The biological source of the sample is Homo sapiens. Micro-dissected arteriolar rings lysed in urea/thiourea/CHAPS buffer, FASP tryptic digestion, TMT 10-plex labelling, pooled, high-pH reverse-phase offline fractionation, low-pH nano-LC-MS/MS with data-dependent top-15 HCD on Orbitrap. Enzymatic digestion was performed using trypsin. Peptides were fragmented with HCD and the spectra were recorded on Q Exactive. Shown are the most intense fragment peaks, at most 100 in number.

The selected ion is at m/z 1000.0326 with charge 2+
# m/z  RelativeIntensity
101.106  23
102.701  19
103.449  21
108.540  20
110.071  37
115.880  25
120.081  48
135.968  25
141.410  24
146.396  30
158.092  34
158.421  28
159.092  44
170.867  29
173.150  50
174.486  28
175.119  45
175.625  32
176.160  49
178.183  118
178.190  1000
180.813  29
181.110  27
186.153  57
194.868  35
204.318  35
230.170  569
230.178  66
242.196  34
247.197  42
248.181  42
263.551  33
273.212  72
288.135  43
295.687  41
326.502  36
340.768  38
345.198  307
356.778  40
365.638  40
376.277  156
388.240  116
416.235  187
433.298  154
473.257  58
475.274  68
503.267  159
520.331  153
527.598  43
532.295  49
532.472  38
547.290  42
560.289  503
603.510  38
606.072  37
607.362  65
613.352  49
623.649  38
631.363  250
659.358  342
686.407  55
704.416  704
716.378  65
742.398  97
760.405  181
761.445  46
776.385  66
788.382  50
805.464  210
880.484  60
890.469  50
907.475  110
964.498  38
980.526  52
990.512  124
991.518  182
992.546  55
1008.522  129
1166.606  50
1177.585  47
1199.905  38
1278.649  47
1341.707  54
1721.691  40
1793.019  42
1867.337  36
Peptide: [TMT6plex]-DASGVTFTWTPSSGK[TMT6plex]
Certainty: 99%
Other candidates: none close
Modified residues: a TMT 6/10/11-plex tag on the N-terminus and a TMT 6/10/11-plex tag on K15 | Intensity explained: 60% | Bonds covered: 14 of 14 | Source protein: Immunoglobulin heavy constant alpha 1 (IGHA1, P01876) | Protein positions: 154-168 | Taxon: Homo sapiens | Order taken from the database: none
Labelled peaks:
120.081  immonium F
159.092  immonium W
230.170  intact tag
288.135  TW internal
345.198  b1+
376.277  y1+
388.240  a2+
416.235  b2+
433.298  y2+
475.274  a3+
503.267  b3+
520.331  y3+
532.295  a4+
560.289  b4+
607.362  y4+
631.363  a5+
659.358  b5+
686.407  y5-H2O+
704.416  y5+
742.398  b6-H2O+
760.405  b6+
805.464  y6+
907.475  b7+
980.526  a8+
990.512  b8-H2O+
991.518  p-NH3++
1008.522  b8+